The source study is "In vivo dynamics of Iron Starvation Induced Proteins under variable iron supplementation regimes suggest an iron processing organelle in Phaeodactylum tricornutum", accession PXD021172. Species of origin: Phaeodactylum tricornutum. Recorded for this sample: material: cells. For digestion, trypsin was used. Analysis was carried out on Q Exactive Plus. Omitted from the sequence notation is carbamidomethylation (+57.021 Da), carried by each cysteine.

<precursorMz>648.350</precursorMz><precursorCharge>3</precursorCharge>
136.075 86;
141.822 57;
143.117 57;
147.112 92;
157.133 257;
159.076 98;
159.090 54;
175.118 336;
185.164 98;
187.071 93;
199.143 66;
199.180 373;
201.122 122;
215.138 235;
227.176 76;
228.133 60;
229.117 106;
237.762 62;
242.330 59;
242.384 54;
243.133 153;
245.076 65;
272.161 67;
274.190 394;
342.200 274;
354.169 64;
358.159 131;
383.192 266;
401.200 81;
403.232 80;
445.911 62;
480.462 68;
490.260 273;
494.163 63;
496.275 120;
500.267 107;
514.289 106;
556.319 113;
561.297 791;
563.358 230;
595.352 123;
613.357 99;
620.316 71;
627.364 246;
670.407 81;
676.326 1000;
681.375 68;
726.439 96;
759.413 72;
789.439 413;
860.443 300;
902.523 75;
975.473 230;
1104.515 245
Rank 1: LLDLTAVIEDALDASEVR
Confidence: near certain
Modified residues: none | Explained intensity: 65% | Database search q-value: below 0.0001 | Measured neutral mass: 1942.028 Da | Order not shown by the fragments: L4-A6, A11-L12
Identified fragments:
175.118 → y1
274.190 → y2
403.232 → y3
490.260 → y4
561.297 → y5
676.326 → y6
860.443 → y8
975.473 → y9
1104.515 → y10
227.176 → b2
342.200 → b3
627.364 → b6
726.439 → b7
199.180 → a2
159.076 → internal AS
187.071 → internal DA
201.122 → internal LD-CO
215.138 → internal LT
229.117 → internal LD
243.133 → internal IE
245.076 → internal ED
272.161 → internal TAV
358.159 → internal IED
401.200 → internal DLTA